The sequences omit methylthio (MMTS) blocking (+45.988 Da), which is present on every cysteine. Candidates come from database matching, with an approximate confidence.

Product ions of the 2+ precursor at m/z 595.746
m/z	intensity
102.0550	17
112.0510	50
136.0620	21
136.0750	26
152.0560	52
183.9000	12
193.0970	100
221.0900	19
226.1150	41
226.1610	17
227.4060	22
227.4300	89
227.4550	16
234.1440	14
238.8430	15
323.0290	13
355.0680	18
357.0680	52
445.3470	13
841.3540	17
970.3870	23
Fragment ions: 234.1440 is y2+, 841.3540 is y7+, 970.3870 is y8+, 221.0900 is b2+, 193.0970 is a2+, 102.0550 is imm(E), 136.0750 is imm(Y)
Ranked matches:
1. GYEDDDYVSK, 90%
Chemical formula: C51H71N11O22
Monoisotopic mass: 1189.4775 Da
Bond coverage: 3 of 9
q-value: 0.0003
Protein match: Cyclin-H (CCNH, P51946)
Precursor neutral mass: 1189.477 Da

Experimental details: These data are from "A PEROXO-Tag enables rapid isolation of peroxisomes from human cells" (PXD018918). In terms of species, the sample is from Homo sapiens. The sample: strain: HEK293T; material: whole-cell lysate; extract: none (whole-cell digest); pool: Control-PEROXO and HA-PEROXO cells combined, high pH fractionated. Protein digestion was performed with trypsin. Data were collected on Q Exactive HF-X.